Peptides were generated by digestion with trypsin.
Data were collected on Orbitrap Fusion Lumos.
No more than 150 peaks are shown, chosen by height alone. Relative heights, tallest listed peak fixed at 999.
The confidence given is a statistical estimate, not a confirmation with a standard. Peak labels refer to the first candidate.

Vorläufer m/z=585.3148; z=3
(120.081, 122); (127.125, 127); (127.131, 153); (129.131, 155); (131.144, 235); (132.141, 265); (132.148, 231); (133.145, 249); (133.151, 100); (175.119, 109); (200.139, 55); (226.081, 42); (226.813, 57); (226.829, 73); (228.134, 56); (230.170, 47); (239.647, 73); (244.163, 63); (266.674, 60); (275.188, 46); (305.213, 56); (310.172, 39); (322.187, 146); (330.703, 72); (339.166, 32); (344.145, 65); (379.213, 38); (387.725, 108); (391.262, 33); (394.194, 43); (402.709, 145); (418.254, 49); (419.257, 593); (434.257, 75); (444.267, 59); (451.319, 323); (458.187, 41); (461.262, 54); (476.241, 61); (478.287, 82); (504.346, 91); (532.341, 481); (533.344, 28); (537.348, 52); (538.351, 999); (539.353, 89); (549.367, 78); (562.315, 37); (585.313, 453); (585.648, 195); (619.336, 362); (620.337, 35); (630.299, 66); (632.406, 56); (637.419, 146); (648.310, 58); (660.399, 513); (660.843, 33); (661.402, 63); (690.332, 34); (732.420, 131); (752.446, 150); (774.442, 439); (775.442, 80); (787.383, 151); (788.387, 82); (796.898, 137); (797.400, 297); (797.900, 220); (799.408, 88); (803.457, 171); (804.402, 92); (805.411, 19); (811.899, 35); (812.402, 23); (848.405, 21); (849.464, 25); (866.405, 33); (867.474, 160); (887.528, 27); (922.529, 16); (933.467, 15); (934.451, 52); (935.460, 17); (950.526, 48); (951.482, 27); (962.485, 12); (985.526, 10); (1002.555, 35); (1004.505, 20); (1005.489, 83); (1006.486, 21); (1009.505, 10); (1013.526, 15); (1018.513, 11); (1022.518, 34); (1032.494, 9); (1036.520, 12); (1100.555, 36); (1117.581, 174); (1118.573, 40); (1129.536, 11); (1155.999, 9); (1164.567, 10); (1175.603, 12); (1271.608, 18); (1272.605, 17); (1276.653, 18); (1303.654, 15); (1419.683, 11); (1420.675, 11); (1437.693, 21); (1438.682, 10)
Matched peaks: 175.119: y(1) +R, 478.287: y(3) +FR, 239.647: y(3)^2+, 804.402: y(6) +PND, 402.709: y(6)^2+, 951.482: y(7) +F, 476.241: y(7)^2+, 1022.518: y(8) +A, 660.843: y(11)^2+ +QGI, 434.257: b(1) +[+304.2071]-E, 562.315: b(2) +Q, 619.336: b(3) +G, 732.420: b(4) +I, 803.457: b(5) +A, 950.526: b(6) +F, 1276.653: b(9) +PND, 461.262: y(3)-NH3, 690.332: y(5)-NH3, 787.383: y(6)-NH3, 394.194: y(6)-NH3^2+, 933.467: y(7)-H2O, 934.451: y(7)-NH3, 1004.505: y(8)-H2O, 1005.489: y(8)-NH3, 1117.581: y(9)-H2O, 1175.603: y(10)-NH3, 1303.654: y(11)-NH3, 922.529: a(6), 585.313: precursor^3+, 630.299: int(PNDFR), 120.081: imm. F, 305.213: intact tag, 127.125: reporter ion, 127.131: reporter ion, 129.131: reporter ion, 131.144: reporter ion, 132.141: reporter ion, 132.148: reporter ion, 133.145: reporter ion, 133.151: reporter ion, 585.648: precursor^3+ isotope, 620.337: b(3) isotope, 788.387: y(6)-NH3 isotope, 805.411: y(6) isotope, 935.460: y(7)-NH3 isotope, 1006.486: y(8)-NH3 isotope
Rank 1: [+304.2071]-EQGIAFPNDFRR
Assignment confidence: confident, 98%
Precursor error: -0.4 ppm
Intensity explained: 41%
Backbone bonds with an ion: 8 of 11
Order taken from the database: P7-D9, F10-R11
Likely co-fragmented peptide: [+304.2071]-NLQNLDDVSK[+304.2071], 3+, precursor 585.34. Ions: 451.319: y(1), 532.341: b(2), 538.351: y(2), 637.419: y(3), 660.399: b(3), 752.446: y(4), 774.442: b(4), 867.474: y(5), 887.528: b(5), 1002.555: b(6)